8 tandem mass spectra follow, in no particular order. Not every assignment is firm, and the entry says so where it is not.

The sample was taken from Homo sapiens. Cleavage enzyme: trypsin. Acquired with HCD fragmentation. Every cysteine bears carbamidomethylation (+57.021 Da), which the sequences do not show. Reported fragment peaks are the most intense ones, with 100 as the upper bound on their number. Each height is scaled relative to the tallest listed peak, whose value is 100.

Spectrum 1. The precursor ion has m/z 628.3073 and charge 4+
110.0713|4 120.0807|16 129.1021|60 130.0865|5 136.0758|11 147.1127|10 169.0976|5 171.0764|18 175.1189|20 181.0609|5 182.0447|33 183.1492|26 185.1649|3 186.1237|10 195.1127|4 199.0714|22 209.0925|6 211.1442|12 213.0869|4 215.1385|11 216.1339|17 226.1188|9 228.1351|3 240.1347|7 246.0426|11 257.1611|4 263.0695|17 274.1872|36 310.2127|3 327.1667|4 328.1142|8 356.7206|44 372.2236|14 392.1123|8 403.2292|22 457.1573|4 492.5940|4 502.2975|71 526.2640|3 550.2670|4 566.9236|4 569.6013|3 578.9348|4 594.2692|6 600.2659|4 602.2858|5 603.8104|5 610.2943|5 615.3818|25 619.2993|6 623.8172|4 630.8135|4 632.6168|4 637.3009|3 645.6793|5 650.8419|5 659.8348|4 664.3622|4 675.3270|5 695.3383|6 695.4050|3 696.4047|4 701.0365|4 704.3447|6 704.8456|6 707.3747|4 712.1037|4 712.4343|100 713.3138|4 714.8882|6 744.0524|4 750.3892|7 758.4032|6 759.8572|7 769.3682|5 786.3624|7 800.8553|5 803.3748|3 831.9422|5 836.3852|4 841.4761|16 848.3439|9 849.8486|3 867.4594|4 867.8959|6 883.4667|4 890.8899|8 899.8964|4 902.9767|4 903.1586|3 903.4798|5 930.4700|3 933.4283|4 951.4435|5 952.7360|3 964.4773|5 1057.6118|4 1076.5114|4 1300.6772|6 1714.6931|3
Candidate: DM[Oxidation]EEGKAAFSKDESKEPIVEVR (high, 99%)
Formula: C106H172N28O40S; Precursor error: -0.2 ppm; Intensity explained: 57%; Neutral mass: 2509.200 Da; Stretches of unproven order: D1-M2, E4-K6, D12-K15
Assigned peaks:
* 120.0807 = immonium F
* 175.1189 = y1
* 183.1492 = internal-PI-CO
* 186.1237 = internal-GK
* 199.0714 = b2-CH4SO
* 211.1442 = internal-PI
* 216.1339 = internal-SK
* 257.1611 = y2-NH3
* 263.0695 = b2
* 274.1872 = y2
* 310.2127 = internal-PIV
* 328.1142 = b3-CH4SO
* 356.7206 = y6++
* 392.1123 = b3
* 403.2292 = y3
* 457.1573 = b4-CH4SO
* 502.2975 = y4
* 600.2659 = b16+++
* 615.3818 = y5
* 632.6168 = b17+++
* 650.8419 = y11++
* 695.4050 = y6-NH3
* 712.4343 = y6
* 713.3138 = b7-CH4SO
* 714.8882 = y12++
* 758.4032 = y13++
* 831.9422 = y14++
* 841.4761 = y7
* 848.3439 = b8
* 867.4594 = y15++
* 890.8899 = b16-H2O++
* 899.8964 = b16++
* 902.9767 = y16++
* 903.4798 = y16++ M+1
* 1300.6772 = y11

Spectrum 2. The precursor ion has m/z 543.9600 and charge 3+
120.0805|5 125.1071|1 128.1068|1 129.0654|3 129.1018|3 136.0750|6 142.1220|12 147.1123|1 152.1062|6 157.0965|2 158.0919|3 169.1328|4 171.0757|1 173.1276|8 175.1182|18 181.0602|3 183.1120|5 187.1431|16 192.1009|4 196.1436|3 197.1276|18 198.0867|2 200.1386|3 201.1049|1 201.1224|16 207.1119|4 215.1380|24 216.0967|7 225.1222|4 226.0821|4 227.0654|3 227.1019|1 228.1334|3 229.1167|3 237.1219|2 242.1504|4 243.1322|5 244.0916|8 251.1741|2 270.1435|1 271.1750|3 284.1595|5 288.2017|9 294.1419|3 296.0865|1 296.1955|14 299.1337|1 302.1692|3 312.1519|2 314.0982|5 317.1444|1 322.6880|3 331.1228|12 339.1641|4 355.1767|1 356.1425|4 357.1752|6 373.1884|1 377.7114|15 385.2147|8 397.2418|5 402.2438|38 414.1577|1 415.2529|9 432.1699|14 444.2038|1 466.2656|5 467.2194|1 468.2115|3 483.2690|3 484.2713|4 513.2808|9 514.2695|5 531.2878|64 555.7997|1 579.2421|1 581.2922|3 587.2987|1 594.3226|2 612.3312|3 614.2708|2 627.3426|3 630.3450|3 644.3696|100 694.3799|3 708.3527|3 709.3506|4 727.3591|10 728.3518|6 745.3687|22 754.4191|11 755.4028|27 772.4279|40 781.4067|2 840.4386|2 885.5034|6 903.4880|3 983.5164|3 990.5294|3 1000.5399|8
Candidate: LTVTSQN[Deamidated]LQLENLR (high, 99%)
Formula: C69H120N20O25; Precursor error: -9.3 ppm; Intensity explained: 81%; Neutral mass: 1628.858 Da; Stretches of unproven order: L1-T2, V3-T4, S5-Q6
Assigned peaks:
* 158.0919 = y1-NH3
* 173.1276 = internal-TV-CO
* 175.1182 = y1
* 183.1120 = internal-TV-H2O
* 187.1431 = a2
* 197.1276 = b2-H2O
* 198.0867 = internal-SQ-H2O
* 200.1386 = internal-NL-CO
* 201.1224 = internal-TV
* 215.1380 = b2
* 216.0967 = internal-SQ
* 225.1222 = internal-LE-H2O
* 228.1334 = internal-NL
* 229.1167 = internal-N[Deamidated]L
* 242.1504 = internal-LQ
* 243.1322 = internal-LE
* 244.0916 = internal-QN[Deamidated]
* 271.1750 = y2-NH3
* 284.1595 = internal-TVT-H2O
* 288.2017 = y2
* 296.1955 = b3-H2O
* 299.1337 = internal-TSQ-H2O
* 302.1692 = internal-TVT
* 317.1444 = internal-TSQ
* 322.6880 = y5++
* 331.1228 = internal-SQN[Deamidated]
* 357.1752 = internal-QN[Deamidated]L
* 377.7114 = y6-H2O++
* 385.2147 = y3-NH3
* 397.2418 = b4-H2O
* 402.2438 = y3
* 415.2529 = b4
* 432.1699 = internal-TSQN[Deamidated]
* 444.2038 = internal-SQN[Deamidated]L
* 484.2713 = b5-H2O
* 513.2808 = y4-H2O
* 531.2878 = y4
* 555.7997 = y9-H2O++
* 612.3312 = b6-H2O
* 627.3426 = y5-NH3
* 630.3450 = b6
* 644.3696 = y5
* 727.3591 = b7-H2O
* 745.3687 = b7
* 754.4191 = y6-H2O
* 755.4028 = y6-NH3
* 772.4279 = y6
* 840.4386 = b8-H2O
* 885.5034 = y7
* 983.5164 = y8-NH3
* 1000.5399 = y8

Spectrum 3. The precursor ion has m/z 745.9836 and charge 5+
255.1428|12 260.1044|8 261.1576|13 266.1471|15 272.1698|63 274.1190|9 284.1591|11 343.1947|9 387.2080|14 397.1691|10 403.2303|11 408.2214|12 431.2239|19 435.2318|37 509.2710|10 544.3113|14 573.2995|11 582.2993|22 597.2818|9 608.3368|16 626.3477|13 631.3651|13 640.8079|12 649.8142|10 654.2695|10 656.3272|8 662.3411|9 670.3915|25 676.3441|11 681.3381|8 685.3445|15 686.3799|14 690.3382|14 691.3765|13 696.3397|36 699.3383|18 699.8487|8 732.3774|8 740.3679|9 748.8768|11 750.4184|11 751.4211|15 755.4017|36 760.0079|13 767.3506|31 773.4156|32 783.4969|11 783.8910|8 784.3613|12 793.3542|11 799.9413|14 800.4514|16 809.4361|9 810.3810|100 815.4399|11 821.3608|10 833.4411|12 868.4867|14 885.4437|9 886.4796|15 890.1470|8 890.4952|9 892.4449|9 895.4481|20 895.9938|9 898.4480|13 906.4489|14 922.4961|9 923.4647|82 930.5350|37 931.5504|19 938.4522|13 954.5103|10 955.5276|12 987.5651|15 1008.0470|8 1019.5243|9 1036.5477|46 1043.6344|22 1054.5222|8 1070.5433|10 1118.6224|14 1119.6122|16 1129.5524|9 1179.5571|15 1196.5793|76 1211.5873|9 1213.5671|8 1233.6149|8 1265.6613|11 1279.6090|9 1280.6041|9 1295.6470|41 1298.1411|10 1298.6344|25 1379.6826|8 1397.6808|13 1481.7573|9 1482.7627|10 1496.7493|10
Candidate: TVAAPSVFIFPPSDEQ[Deamidated]LKSGTASVVCLLNNFYPR (medium, 65%); alternatively TVAAPSVFIFPPSDEQLKSGTASVVCLLNNFYPR selected as M+1 (very low, 25%)
Deamidation and a 13C precursor both add about 1 Da.
Neutral mass: 3724.882 Da
Assigned peaks for the leading candidate:
* 255.1428 = y2-NH3
* 260.1044 = internal-VC
* 261.1576 = internal-FI
* 266.1471 = internal-PSV-H2O
* 272.1698 = y2
* 274.1190 = internal-CL
* 284.1591 = internal-PSV
* 343.1947 = b4
* 397.1691 = internal-PPSD
* 431.2239 = internal-PSVF
* 435.2318 = y3
* 509.2710 = b6-H2O
* 544.3113 = internal-PSVFI
* 582.2993 = y4
* 608.3368 = b7-H2O
* 626.3477 = b7
* 691.3765 = internal-PSVFIF
* 696.3397 = y5
* 732.3774 = y12-H2O++
* 755.4017 = b8-H2O
* 773.4156 = b8
* 793.3542 = y6-NH3
* 810.3810 = y6
* 868.4867 = b9-H2O
* 898.4480 = y24+++
* 906.4489 = y7-NH3
* 923.4647 = y7
* 1019.5243 = y8-NH3
* 1036.5477 = y8
* 1179.5571 = y9-NH3
* 1196.5793 = y9
* 1265.6613 = b25++
* 1295.6470 = y10
* 1298.6344 = y23++
* 1481.7573 = y12
* 1482.7627 = y12 M+1

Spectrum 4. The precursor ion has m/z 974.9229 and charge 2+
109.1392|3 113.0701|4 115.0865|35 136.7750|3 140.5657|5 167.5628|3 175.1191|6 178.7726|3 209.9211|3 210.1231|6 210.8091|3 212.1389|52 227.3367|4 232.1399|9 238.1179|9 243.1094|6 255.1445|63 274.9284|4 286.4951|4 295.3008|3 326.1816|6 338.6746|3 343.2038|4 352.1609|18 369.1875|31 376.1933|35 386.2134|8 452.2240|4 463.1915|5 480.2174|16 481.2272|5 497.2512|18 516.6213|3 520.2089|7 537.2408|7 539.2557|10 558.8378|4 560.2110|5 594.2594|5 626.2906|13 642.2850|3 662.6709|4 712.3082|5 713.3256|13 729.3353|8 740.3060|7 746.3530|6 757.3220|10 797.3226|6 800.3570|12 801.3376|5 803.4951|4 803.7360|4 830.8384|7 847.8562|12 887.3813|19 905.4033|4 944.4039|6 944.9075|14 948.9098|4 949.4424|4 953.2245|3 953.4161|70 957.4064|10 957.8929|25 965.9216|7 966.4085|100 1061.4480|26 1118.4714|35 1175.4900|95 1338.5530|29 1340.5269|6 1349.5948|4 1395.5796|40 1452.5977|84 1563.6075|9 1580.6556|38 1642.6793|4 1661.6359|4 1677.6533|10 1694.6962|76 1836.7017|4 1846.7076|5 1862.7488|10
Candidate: PR[Deamidated]NQGGYGGSSSSSSYGSGR (high, 99%)
Formula: C77H117N27O33; Precursor error: +0.3 ppm; Intensity explained: 66%; Neutral mass: 1947.831 Da; Stretches of unproven order: P1-R2, G17-S18
Assigned peaks:
* 175.1191 = y1
* 232.1399 = y2
* 238.1179 = b2-NH3
* 243.1094 = internal-NQ
* 255.1445 = b2
* 352.1609 = b3-NH3
* 369.1875 = b3
* 376.1933 = y4
* 480.2174 = b4-NH3
* 497.2512 = b4
* 537.2408 = b5-NH3
* 539.2557 = y5
* 594.2594 = b6-NH3
* 626.2906 = y6
* 713.3256 = y7
* 757.3220 = b7-NH3
* 800.3570 = y8
* 847.8562 = y18++
* 887.3813 = y9
* 957.4064 = b10-H2O
* 965.9216 = parent-H2O++
* 966.4085 = parent-NH3++
* 1061.4480 = y11
* 1118.4714 = y12
* 1175.4900 = y13
* 1338.5530 = y14
* 1395.5796 = y15
* 1452.5977 = y16
* 1580.6556 = y17
* 1694.6962 = y18

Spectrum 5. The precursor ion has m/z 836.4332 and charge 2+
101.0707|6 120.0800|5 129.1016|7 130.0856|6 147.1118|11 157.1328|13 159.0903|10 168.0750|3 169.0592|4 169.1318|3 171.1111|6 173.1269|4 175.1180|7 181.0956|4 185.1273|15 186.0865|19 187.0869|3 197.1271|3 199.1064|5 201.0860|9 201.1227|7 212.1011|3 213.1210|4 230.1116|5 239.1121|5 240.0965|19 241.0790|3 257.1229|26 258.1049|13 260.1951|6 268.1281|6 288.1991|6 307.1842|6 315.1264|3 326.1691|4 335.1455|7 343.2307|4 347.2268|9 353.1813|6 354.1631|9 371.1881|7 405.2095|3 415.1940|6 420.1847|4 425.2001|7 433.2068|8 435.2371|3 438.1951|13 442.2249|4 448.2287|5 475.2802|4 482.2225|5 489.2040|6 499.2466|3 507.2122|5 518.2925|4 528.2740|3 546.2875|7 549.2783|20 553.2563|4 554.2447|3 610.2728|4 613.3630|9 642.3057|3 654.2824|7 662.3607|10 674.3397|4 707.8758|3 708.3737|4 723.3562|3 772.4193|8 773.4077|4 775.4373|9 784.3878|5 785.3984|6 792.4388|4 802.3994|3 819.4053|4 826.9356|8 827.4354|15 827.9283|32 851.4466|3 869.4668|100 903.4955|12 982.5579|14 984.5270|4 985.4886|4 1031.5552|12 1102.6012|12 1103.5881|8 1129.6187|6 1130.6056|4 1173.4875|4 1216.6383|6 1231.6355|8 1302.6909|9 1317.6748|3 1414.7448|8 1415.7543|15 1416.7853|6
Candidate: QGAPTSFLPPEASQLK selected as M+1 (fairly high, 90%)
Formula: C75H119N19O24; Intensity explained: 45%; Neutral mass: 1670.852 Da (M+1 peak); Stretches of unproven order: Q1-G2, P4-T5, P10-A12, S13-Q14
Assigned peaks:
* 101.0707 = a1
* 120.0800 = immonium F
* 129.1016 = y1-H2O
* 130.0856 = y1-NH3
* 147.1118 = y1
* 168.0750 = b2-H2O
* 169.0592 = b2-NH3
* 186.0865 = b2
* 239.1121 = b3-H2O
* 240.0965 = b3-NH3
* 257.1229 = b3
* 260.1951 = y2
* 433.2068 = internal-PTSF
* 435.2371 = y8++
* 438.1951 = b5-NH3
* 475.2802 = y4
* 482.2225 = internal-PPEAS
* 546.2875 = internal-PTSFL
* 707.8758 = y13++
* 708.3737 = y13++ M+1
* 772.4193 = y7
* 784.3878 = b8-H2O
* 785.3984 = b8-H2O M+1
* 802.3994 = b8
* 826.9356 = parent-H2O++
* 827.4354 = parent-H2O++ M+1
* 851.4466 = y8-H2O
* 869.4668 = y8
* 982.5579 = y9
* 1129.6187 = y10
* 1216.6383 = y11
* 1414.7448 = y13
* 1415.7543 = y13 M+1

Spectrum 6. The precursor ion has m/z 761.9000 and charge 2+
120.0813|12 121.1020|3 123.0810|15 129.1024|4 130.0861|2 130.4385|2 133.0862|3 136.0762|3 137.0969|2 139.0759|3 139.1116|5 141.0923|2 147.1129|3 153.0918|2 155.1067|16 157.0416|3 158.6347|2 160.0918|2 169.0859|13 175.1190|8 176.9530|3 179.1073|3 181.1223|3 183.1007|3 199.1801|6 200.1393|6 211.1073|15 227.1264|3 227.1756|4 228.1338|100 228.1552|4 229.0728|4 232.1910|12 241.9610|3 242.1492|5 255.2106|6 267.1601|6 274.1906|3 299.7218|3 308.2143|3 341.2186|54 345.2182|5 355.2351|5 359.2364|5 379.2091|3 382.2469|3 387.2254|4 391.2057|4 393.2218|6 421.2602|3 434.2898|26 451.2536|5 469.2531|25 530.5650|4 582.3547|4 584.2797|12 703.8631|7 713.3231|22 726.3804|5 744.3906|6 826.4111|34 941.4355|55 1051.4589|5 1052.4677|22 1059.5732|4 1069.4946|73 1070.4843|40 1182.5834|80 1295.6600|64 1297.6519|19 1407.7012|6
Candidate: VQLLQDLQ[Deamidated]DFFR (high, 99%)
Formula: C70H107N17O21; Precursor error: +1.8 ppm; Intensity explained: 66%; Neutral mass: 1521.785 Da; Stretches of unproven order: V1-Q2
Assigned peaks:
* 120.0813 = immonium F
* 175.1190 = y1
* 199.1801 = internal-LL-CO
* 200.1393 = a2
* 211.1073 = b2-NH3
* 227.1756 = internal-LL
* 228.1338 = b2
* 242.1492 = internal-QL
* 341.2186 = b3
* 355.2351 = internal-QLL
* 469.2531 = y3
* 582.3547 = b5
* 584.2797 = y4
* 713.3231 = y5
* 826.4111 = y6
* 941.4355 = y7
* 1052.4677 = y8-NH3
* 1069.4946 = y8
* 1182.5834 = y9
* 1295.6600 = y10

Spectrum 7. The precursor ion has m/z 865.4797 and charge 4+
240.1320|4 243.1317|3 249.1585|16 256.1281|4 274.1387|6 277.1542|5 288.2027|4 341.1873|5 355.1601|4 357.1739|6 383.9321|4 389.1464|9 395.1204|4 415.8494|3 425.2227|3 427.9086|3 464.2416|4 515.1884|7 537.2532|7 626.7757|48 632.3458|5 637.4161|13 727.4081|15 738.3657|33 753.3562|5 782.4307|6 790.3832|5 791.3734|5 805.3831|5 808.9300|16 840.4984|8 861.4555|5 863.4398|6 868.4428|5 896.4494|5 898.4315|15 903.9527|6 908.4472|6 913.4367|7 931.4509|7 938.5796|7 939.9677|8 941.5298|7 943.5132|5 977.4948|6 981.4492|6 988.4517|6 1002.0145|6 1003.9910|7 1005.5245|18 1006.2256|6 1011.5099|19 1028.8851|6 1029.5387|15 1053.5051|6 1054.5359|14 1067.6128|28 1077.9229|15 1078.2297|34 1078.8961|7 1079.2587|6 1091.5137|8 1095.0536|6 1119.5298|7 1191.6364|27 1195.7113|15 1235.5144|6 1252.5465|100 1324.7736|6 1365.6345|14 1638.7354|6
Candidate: LIFAGKQLEDGRTLSDYNIQKESTLHLVLR selected as M+1 (fairly high, 90%)
Formula: C154H253N43O47; Intensity explained: 15%; Neutral mass: 3457.890 Da (M+1 peak); Stretches of unproven order: A4-K6, Q7-N18, I19-Q20, S23-L25, H26-V28, L29-R30
Assigned peaks:
* 288.2027 = y2
* 637.4161 = y5
* 938.5796 = y8
* 943.5132 = y24+++
* 1011.5099 = b18++
* 1028.8851 = y27+++
* 1067.6128 = y9
* 1077.9229 = y28+++
* 1195.7113 = y10

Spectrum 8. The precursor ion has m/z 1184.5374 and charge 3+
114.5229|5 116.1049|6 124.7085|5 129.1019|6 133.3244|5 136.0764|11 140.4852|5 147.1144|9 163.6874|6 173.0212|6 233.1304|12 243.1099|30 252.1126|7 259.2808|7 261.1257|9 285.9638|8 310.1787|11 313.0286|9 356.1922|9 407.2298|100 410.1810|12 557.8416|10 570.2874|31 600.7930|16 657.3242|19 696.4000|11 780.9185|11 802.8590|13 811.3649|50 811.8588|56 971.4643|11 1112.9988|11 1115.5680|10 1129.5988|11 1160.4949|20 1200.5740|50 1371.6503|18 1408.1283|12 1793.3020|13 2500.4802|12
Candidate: HNSAPMFM[Oxidation]LDLYNAMAVEEGGGPGGQGFSYPYK (low, 60%); alternatively HNSAPM[Oxidation]FMLDLYNAMAVEEGGGPGGQGFSYPYK (very low, 30%)
These differ only in where the modification sits.
Neutral mass: 3550.590 Da
Assigned peaks for the leading candidate:
* 129.1019 = y1-H2O
* 136.0764 = immonium Y
* 147.1144 = y1
* 233.1304 = internal-YP-CO
* 243.1099 = internal-GGQ
* 252.1126 = b2
* 261.1257 = internal-YP
* 310.1787 = y2
* 407.2298 = y3
* 410.1810 = b4
* 570.2874 = y4
* 600.7930 = y11++
* 657.3242 = y5
* 802.8590 = b14-NH3++
* 811.3649 = b14++
* 971.4643 = y8-H2O
* 1160.4949 = b10
* 1200.5740 = y11
* 1371.6503 = y14